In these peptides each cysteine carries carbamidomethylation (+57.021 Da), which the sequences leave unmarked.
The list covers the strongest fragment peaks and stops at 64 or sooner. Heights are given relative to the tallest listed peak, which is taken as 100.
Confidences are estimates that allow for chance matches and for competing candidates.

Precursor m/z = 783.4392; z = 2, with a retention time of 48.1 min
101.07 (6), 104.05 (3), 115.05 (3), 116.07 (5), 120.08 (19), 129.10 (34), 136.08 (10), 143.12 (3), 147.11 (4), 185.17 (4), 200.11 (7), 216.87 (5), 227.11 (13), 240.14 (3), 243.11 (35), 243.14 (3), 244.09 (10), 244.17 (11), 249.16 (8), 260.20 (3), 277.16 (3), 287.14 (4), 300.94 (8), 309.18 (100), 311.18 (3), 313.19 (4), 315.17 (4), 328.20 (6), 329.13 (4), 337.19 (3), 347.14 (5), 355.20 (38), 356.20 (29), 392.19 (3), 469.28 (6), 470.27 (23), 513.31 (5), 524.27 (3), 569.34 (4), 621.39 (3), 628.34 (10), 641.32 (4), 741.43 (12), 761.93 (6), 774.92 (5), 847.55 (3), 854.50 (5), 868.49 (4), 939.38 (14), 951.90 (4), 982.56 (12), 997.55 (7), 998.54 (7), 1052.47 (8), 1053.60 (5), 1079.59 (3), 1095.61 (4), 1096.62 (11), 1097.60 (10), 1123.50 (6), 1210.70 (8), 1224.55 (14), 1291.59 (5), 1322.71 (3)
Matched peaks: y3-H2O 355.20, b2 243.11, b3 356.20, y4 470.27, y9 982.56, b10 1096.62, y2 244.17, y10 1097.60, y11 1210.70, b9 isotope 998.54, b9 997.55, b4 469.28, a3 328.20, Imm-Q 101.07, y1 116.07, precursor-NH3++ 774.92, b8 868.49, y5 569.34, b12 1322.71, b10-NH3 1079.59, b1 115.05
Peptide candidates:
  (+43.01)-AQIIDGKVEVPEKP | 90%
Mods: carbamylation on the N-terminus
Theoretical neutral mass: 1564.8461 Da
Error: +11.3 ppm
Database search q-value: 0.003
Protein: BMP family protein (RAK27_06530, A0AAW9JUP6)
Residues: 337-350
Precursor neutral mass: 1564.864 Da
Order not shown by the fragments: G6-V8, P11-E12

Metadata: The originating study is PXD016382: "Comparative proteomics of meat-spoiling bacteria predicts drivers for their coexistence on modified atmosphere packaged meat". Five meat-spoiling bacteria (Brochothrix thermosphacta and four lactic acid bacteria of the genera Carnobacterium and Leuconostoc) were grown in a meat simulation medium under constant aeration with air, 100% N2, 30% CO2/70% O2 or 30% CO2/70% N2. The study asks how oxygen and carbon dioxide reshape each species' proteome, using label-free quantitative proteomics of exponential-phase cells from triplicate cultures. Sample conditions: material: bacterial cells; medium: meat simulation medium; time: exponential growth phase. The peptides come from proteins digested with trypsin. Instrument: Q Exactive HF-X (fragmentation by HCD).